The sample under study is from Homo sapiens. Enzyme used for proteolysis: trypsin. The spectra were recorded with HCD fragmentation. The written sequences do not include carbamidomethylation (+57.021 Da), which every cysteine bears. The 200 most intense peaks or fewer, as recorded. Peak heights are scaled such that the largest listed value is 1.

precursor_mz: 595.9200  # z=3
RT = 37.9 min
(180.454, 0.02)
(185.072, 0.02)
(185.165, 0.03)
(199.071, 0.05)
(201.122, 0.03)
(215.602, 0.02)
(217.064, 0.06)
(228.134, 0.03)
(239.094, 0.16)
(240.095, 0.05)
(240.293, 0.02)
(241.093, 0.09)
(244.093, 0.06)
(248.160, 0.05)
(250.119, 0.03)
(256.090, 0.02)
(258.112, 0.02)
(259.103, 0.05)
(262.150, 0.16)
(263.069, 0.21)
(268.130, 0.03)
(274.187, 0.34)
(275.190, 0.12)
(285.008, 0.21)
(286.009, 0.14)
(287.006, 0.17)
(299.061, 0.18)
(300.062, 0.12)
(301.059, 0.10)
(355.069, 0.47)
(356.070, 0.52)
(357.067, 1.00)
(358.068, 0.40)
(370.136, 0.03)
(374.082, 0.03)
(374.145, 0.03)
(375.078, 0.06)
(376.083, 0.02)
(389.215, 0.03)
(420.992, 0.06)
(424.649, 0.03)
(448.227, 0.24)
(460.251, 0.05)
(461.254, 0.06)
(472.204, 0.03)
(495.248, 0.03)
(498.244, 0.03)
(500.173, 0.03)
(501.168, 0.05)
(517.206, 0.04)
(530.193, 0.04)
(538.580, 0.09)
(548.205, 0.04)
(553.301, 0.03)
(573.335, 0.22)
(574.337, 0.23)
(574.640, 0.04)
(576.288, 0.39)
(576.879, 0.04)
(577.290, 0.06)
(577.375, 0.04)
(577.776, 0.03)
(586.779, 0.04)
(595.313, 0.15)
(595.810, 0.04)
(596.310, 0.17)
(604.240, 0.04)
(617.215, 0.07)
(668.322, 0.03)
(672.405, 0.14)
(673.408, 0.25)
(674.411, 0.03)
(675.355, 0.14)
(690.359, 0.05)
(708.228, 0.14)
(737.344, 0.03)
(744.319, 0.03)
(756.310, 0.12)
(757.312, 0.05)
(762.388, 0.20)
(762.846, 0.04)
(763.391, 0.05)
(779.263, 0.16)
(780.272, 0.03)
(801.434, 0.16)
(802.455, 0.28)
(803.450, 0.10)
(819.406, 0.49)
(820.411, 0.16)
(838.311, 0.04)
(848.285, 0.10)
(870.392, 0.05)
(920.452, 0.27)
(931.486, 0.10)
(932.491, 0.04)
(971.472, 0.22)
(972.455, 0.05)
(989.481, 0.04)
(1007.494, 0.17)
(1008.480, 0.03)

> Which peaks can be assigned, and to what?
y2 = 262.15; y3 = 448.23; y4 = 576.29; y5 = 675.36; y6 = 762.39; y7 = 819.41; y8 = 920.45; y9 = 1007.49; b2 = 263.07; b5 = 548.21; b6 = 708.23; b7 = 779.26; y9-18 = 989.48; y9-18^2 = 495.25; b2-64 = 199.07; b5-18 = 530.19; b8-18 = 848.29; internal PSTCA = 517.21; internal PSTCAS = 604.24; y4 13C = 577.29; y6 13C = 763.39; b7 13C = 780.27; y7 13C = 820.41

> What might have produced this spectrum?
1) M[Oxidation]DPSTCASTGSVQWSR, firm

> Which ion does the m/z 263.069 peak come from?
The peak at m/z 263.069 is b2: the first 2 residues (MD), charge 1+.

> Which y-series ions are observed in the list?
y2, y3, y4, y5, y6, y7, y8 and y9.

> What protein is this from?
Disintegrin and metalloproteinase domain-containing protein 10 (ADAM10, O14672), residues 602 to 617.